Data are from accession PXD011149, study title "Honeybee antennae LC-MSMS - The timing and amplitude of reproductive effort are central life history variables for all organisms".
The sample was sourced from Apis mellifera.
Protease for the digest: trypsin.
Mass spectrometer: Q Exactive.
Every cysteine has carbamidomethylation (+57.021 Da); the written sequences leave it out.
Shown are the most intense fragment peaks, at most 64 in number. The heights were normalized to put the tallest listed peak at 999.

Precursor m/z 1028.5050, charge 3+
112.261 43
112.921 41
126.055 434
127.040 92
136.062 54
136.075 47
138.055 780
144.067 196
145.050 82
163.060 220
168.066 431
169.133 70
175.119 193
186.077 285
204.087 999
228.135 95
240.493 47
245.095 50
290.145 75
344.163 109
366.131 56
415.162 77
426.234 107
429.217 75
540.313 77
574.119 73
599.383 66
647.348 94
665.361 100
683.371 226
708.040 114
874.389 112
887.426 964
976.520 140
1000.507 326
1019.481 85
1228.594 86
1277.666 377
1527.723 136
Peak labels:
mz,ion
175.12,y1
290.15,y2
415.16,int(PMAD)
665.36,b8-H2O
683.37,b8
887.43,y8
1000.51,y9
1228.59,y11
1527.72,y14
Best candidate: TGSAPVGIPPPPPPCMPMADIIPANISDDR [about even, 60%] or anything else [about even, 40%]
Precursor neutral mass: 3082.493 Da